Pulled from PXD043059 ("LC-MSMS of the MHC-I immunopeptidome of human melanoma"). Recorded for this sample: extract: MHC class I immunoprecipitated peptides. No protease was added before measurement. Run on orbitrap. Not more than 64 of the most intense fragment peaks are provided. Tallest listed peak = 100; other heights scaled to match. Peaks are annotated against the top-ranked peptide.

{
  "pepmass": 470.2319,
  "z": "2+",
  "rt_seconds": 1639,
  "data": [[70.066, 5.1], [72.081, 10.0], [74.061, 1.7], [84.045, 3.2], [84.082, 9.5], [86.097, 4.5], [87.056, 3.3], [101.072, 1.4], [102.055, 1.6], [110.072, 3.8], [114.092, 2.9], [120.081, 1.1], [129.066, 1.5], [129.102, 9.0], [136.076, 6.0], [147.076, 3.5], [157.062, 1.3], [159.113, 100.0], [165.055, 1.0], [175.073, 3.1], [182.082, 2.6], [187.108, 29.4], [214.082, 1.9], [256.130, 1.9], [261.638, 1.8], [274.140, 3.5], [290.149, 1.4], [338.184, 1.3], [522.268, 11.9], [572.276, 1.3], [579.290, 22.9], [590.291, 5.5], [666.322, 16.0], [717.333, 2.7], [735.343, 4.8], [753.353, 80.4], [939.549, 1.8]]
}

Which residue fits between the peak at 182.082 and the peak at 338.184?
The residue mass of arginine (R) is 156.101, which matches the gap of 156.102.

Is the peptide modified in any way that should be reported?
No, none to report.

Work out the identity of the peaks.
mz,ion
182.082,y1+ +Y
338.184,y2+ +R
522.268,y4+ +PS
261.638,y4++
579.290,y5+ +G
290.149,y5++
666.322,y6+ +S
753.353,y7+ +S
187.108,b2+ +SV
274.140,b3+ +S
735.343,y7-H2O+
256.130,b3-H2O+
159.113,a2+
147.076,int. SS-CO
157.062,int. SS-H2O
175.073,int. SS
70.066,immonium P
72.081,immonium V
136.076,immonium Y

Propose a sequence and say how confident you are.
1. SVSSGPSRY, probability 99%

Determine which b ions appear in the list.
b2 and b3.

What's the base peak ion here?
m/z 159.113 represents a2+, namely the first 2 residues (SV), charge 1+, minus CO.

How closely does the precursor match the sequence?
Calculated m/z: 470.2302; error: +3.7 ppm.